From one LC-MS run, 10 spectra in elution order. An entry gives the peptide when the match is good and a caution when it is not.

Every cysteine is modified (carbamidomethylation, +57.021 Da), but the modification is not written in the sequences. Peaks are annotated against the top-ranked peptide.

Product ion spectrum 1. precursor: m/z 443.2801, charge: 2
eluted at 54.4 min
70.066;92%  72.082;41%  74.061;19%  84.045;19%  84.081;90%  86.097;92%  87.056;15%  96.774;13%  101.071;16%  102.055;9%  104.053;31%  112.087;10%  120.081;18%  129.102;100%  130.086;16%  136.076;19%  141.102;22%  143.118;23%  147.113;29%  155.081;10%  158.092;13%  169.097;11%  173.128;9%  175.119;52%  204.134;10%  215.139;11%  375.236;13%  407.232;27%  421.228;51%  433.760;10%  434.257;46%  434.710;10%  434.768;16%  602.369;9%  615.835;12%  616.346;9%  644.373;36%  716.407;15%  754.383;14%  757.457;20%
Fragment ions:
175.119	y1 +R
644.373	y5
757.457	y6 +I
158.092	y1-NH3
434.768	p-NH3²⁺
72.082	imm(V)
84.045	imm(E-H2O)
84.081	imm(K-NH3)
86.097	imm(L/I)
101.071	imm(Q)
102.055	imm(E)
112.087	imm(R-NH3)
Peptide matches:
* KIEQIVR, 0.75
* KLDLLQR, 0.20
Different peptides fit this precursor.
Neutral mass: 884.546 Da

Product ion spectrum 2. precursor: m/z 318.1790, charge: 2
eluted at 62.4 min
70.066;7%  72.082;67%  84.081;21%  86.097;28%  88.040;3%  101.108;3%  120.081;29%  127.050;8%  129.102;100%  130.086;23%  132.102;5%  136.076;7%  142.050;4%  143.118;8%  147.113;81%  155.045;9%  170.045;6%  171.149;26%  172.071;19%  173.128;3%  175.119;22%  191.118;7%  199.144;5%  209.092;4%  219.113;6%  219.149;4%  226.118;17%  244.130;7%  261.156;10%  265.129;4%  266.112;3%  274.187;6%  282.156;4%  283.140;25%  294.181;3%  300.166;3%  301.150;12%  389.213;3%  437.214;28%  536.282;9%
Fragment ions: -
Peptide matches: no reliable match
Neutral mass: 634.343 Da

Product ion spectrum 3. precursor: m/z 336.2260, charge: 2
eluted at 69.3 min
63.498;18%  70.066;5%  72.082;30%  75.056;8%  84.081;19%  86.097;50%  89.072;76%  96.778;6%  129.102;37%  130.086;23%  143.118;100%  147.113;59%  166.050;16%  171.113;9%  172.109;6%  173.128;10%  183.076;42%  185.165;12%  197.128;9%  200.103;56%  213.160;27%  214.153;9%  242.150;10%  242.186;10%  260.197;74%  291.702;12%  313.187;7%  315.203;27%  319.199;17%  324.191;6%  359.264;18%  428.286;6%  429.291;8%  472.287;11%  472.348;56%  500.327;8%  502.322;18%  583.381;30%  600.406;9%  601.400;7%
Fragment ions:
147.113	y1 +K
260.197	y2 +I
359.264	y3 +V
472.348	y4 +I
600.406	y6 +AG
200.103	b3 +AAG
313.187	b4 +I
129.102	y1-H2O
130.086	y1-NH3
242.186	y2-H2O
583.381	y6-NH3
172.109	a3
143.118	internal GI-CO
171.113	internal GI
185.165	internal IV-CO
213.160	internal IV
242.150	internal AGI
72.082	imm(V)
84.081	imm(K-NH3)
86.097	imm(L/I)
Peptide matches:
* AAGIVIK, 0.60
* AAVAVLK, 0.25
Different peptides fit this precursor.
Neutral mass: 670.437 Da

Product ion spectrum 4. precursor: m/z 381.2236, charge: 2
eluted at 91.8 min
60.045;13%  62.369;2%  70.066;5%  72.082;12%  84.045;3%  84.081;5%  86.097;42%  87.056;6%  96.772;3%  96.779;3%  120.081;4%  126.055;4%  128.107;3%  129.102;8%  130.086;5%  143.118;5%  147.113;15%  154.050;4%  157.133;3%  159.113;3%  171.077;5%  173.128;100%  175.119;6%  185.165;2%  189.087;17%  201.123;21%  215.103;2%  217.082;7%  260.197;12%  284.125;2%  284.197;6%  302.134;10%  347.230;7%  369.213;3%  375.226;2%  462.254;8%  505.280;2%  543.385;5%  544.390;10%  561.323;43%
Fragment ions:
147.113	y1 +K
347.230	y3 +IS
462.254	y4 +D
561.323	y5 +V
201.123	b2 +SL
129.102	y1-H2O
130.086	y1-NH3
60.045	a1
173.128	a2
215.103	internal VD
72.082	imm(V)
84.081	imm(K-NH3)
86.097	imm(L/I)
Peptide matches:
* SLVDISK, 0.65
Neutral mass: 760.433 Da

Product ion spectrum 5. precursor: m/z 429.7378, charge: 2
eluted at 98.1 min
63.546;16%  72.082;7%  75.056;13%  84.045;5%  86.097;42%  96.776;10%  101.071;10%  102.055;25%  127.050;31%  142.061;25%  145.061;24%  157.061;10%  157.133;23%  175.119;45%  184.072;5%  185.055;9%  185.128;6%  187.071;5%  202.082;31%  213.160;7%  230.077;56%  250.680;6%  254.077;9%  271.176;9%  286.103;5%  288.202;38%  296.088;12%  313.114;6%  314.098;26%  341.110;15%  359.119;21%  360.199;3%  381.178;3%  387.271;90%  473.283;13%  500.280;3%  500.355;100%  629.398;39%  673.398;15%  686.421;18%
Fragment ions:
175.119	y1 +R
387.271	y3 +IV
500.355	y4 +L
250.680	y4²⁺
187.071	b2 +GE
359.119	b4 +GD
341.110	b4-H2O
72.082	imm(V)
84.045	imm(E-H2O)
86.097	imm(L/I)
102.055	imm(E)
Peptide matches:
* GEGDLIVR, 0.30
Neutral mass: 857.461 Da

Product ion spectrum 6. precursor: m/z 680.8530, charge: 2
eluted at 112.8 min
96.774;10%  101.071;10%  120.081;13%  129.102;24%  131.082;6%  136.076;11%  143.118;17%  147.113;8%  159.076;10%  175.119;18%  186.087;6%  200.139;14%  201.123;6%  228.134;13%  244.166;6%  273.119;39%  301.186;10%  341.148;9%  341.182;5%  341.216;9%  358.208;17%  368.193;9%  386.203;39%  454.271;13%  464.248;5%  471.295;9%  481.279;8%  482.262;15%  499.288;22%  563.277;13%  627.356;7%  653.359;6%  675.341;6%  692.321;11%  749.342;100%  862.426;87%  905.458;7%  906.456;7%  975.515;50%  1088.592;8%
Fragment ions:
175.119	y1 +R
563.277	y5
692.321	y6 +E
749.342	y7 +G
862.426	y8 +I
975.515	y9 +L
1088.592	y10 +L
159.076	b2 +SA
273.119	b3 +N
386.203	b4 +L
499.288	b5 +L
368.193	b4-H2O
481.279	b5-H2O
482.262	b5-NH3
131.082	a2
358.208	a4
471.295	a5
186.087	internal AN
200.139	internal NL-CO
228.134	internal NL
341.216	internal NLL
Peptide matches:
* SANLLIGETSAER, 0.90
Modified residues: none; Bond coverage: 8 of 12; Neutral mass: 1359.691 Da

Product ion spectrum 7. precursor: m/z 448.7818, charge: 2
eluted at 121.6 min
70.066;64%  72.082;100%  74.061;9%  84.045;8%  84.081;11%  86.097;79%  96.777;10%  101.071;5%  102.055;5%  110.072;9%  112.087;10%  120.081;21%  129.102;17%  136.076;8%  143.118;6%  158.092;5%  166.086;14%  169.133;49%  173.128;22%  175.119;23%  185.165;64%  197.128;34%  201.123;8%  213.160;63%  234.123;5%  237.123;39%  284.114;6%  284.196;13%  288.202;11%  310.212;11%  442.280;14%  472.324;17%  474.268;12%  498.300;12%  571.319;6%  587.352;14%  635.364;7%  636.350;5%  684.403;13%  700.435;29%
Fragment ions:
175.119	y1 +R
571.319	y5
684.403	y6 +I
213.160	b2 +VI
158.092	y1-NH3
185.165	a2
70.066	imm(P)
72.082	imm(V)
86.097	imm(L/I)
112.087	imm(R-NH3)
Peptide matches:
* VIIDPIAR, 0.45
Neutral mass: 895.549 Da

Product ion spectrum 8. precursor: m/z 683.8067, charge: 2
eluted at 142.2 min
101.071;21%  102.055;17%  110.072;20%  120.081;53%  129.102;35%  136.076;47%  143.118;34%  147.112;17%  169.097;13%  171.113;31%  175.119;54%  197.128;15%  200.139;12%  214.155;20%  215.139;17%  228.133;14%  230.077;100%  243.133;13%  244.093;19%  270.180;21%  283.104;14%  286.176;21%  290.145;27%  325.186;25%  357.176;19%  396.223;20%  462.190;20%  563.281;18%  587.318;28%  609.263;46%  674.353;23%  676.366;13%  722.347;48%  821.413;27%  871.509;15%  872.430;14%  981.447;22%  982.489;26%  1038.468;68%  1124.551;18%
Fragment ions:
175.119	y1 +R
290.145	y2 +D
462.190	y4 +GD
609.263	y5 +F
722.347	y6 +I
821.413	y7 +V
981.447	y8 +C
1038.468	y9 +G
230.077	b2 +DN
120.081	imm(F)
Peptide matches:
* DNVGCVIFGDDR, 0.99
Modified residues: only the fixed ones; Bond coverage: 9 of 11; Neutral mass: 1365.599 Da

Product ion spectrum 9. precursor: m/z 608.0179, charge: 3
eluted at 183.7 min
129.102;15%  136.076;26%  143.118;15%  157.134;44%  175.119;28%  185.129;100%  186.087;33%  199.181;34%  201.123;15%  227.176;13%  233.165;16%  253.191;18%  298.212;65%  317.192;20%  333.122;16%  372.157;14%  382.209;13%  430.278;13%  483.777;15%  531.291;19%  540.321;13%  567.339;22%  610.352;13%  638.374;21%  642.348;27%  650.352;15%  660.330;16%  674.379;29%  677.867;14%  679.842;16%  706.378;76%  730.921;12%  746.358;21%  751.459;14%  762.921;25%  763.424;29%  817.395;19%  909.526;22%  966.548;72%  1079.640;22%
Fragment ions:
175.119	y1 +R
317.192	y3 +AA
430.278	y4 +I
567.339	y5 +H
638.374	y6 +A
751.459	y7 +L
909.526	y9 +GT
966.548	y10 +G
483.777	y10²⁺
1079.640	y11 +I
540.321	y11²⁺
677.867	y14²⁺ +SGM
706.378	y15²⁺ +G
762.921	y16²⁺ +I
185.129	b2 +IA
298.212	b3 +L
157.134	a2
199.181	internal LI-CO
227.176	internal LI
333.122	internal GSGM
763.424	y16²⁺ 13C
Peptide matches:
* IALIGSGMIGGTLAHIAAR, 0.99
Modified residues: none; Bond coverage: 13 of 18; Neutral mass: 1821.032 Da

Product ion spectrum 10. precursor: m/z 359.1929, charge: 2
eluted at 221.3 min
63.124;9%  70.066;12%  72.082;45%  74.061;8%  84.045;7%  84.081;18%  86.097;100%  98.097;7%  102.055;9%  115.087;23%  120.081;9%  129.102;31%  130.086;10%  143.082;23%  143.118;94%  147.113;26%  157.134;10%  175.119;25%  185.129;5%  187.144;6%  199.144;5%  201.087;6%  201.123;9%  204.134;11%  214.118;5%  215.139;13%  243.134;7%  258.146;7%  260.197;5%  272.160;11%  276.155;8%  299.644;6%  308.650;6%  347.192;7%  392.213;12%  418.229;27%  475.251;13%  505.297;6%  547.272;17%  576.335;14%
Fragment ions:
147.113	y1 +K
276.155	y2 +E
347.192	y3 +A
418.229	y4 +A
185.129	b2 +IA
129.102	y1-H2O
130.086	y1-NH3
258.146	y2-H2O
157.134	a2
272.160	a3
84.045	imm(E-H2O)
84.081	imm(K-NH3)
86.097	imm(L/I)
102.055	imm(E)
Peptide matches:
* IADAAEK, 0.99
Modified residues: none; Bond coverage: 5 of 6; Neutral mass: 716.371 Da
Another precursor seems to contribute: AAAISTGK (2+), giving b2 143.082, y2 204.134, b3 214.118, y4 392.213, y5 505.297, y6 576.335

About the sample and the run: The digest was prepared with trypsin. The instrument in this experiment was Q Exactive; ions were fragmented by HCD.